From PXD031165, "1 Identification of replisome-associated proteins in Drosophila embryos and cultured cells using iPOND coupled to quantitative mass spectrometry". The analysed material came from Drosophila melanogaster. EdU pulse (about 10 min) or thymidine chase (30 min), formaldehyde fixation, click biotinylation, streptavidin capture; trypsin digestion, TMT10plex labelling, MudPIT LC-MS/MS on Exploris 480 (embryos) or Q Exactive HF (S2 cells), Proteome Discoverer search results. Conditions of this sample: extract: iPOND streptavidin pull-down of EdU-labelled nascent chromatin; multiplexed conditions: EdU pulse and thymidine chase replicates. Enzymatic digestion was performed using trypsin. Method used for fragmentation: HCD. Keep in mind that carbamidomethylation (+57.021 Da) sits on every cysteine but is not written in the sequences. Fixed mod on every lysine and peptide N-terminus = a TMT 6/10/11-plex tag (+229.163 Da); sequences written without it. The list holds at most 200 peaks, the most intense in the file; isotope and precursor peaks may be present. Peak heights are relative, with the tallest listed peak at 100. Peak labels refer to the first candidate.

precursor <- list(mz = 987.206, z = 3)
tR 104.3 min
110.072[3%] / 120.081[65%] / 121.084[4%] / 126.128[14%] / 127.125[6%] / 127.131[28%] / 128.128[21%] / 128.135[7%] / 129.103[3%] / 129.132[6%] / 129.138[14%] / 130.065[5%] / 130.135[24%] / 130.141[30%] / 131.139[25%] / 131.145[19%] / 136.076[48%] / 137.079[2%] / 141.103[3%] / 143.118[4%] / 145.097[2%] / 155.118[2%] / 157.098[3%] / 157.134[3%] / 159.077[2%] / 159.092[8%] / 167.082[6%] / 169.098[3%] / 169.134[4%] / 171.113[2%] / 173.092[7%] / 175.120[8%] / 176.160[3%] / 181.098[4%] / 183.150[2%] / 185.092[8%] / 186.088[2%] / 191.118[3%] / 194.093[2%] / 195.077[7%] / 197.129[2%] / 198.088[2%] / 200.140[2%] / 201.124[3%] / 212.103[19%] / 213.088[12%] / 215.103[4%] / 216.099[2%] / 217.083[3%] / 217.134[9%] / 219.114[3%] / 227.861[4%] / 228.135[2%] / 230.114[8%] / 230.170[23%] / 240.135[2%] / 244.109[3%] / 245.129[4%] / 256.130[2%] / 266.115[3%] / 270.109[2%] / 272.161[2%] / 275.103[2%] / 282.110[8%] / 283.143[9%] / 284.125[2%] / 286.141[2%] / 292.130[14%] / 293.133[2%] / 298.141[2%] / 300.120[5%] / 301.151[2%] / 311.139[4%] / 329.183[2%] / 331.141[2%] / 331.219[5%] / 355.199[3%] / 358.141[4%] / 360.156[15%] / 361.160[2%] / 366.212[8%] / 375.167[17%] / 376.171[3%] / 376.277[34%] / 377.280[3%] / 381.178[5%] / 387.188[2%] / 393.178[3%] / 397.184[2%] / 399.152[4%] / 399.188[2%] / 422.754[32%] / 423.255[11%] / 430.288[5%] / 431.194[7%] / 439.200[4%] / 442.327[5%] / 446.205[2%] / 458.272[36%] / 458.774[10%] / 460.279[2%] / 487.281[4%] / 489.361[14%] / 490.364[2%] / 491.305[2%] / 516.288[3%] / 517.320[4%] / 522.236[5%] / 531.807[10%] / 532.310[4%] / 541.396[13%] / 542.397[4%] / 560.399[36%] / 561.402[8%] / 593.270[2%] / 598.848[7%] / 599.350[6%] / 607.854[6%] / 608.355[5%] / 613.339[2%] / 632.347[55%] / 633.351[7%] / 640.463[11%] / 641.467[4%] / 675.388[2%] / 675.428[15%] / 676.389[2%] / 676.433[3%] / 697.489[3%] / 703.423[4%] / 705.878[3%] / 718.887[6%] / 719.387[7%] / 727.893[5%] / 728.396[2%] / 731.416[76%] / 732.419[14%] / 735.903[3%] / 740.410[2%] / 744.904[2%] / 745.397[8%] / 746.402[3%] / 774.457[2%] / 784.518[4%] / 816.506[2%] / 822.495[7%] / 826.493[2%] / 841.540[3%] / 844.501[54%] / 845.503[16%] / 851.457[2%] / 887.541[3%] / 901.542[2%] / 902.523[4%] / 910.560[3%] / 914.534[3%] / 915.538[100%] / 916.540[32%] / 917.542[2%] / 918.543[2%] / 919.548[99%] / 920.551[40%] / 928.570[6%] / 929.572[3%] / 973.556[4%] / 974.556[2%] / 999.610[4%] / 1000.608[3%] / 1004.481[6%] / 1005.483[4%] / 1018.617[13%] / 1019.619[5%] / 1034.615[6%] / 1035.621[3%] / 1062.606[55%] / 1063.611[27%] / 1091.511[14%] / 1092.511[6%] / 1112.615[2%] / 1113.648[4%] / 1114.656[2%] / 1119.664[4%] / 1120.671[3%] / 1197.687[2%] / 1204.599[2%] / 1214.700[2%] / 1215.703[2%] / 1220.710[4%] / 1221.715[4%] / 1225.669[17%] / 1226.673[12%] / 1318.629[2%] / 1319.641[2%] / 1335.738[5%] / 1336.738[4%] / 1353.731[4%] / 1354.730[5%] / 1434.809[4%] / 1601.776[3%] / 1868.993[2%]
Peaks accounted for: immonium F = 120.081; immonium F M+1 = 121.084; reporter ion = 126.128; reporter ion = 127.125; reporter ion = 127.131; reporter ion = 128.128; reporter ion = 128.135; reporter ion = 129.132; reporter ion = 129.138; reporter ion = 130.135; reporter ion = 130.141; reporter ion = 131.139; reporter ion = 131.145; immonium Y = 136.076; immonium Y M+1 = 137.079; int(AV-CO) = 143.118; int(TA-CO) = 145.097; int(VP-CO) = 169.134; int(AV) = 171.113; int(TA) = 173.092; int(AF-CO) = 191.118; int(VP) = 197.129; int(TV) = 201.124; int(QT-H2O) = 212.103; int(DV) = 215.103; int(DT) = 217.083; int(PF-CO) = 217.134; int(AF) = 219.114; int(QT) = 230.114; intact tag = 230.170; int(PF) = 245.129; int(TAV) = 272.161; int(FY-CO) = 283.143; int(AVD) = 286.141; int(YQ) = 292.130; int(YQ) M+1 = 293.133; int(QTA) = 301.151; int(FY) = 311.139; b1 = 331.219; int(PFD) = 360.156; int(PFD) M+1 = 361.160; int(YQT-H2O) = 375.167; int(YQT-H2O) M+1 = 376.171; y1 = 376.277; y1 M+1 = 377.280; int(TAVD) = 387.188; int(YQT) = 393.178; b2 = 430.288; int(PFDA) = 431.194; int(FYQ) = 439.200; y6++ = 460.279; y2 = 489.361; y2 M+1 = 490.364; b3 = 517.320; y3 = 560.399; y3 M+1 = 561.402; b4 = 632.347; b4 M+1 = 633.351; y4 = 675.428; y4 M+1 = 676.433; a5 = 703.423; b5 = 731.416; b5 M+1 = 732.419; a6 = 816.506; y5 = 822.495; b6-H2O = 826.493; b6 = 844.501; b6 M+1 = 845.503; a7 = 887.541; y6-H2O = 901.542; y6-NH3 = 902.523; b7 = 915.538; b7 M+1 = 916.540; b7 M+2 = 917.542; b7 M+3 = 918.543; y6 = 919.548; y6 M+1 = 920.551; y7 = 1018.617; y7 M+1 = 1019.619; a8 = 1034.615; a8 M+1 = 1035.621; b8 = 1062.606; b8 M+1 = 1063.611; y8 = 1119.664; y8 M+1 = 1120.671; y9 = 1220.710; y9 M+1 = 1221.715; b9 = 1225.669; b9 M+1 = 1226.673; y10 = 1335.738; y10 M+1 = 1336.738; b10 = 1353.731; b10 M+1 = 1354.730; y11 = 1434.809
Best hit: TVSDVIAFYQTAVDTTVPFDALK
ID confidence: confident
Modifications: only the fixed ones
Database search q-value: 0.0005
Protein's organism: Drosophila melanogaster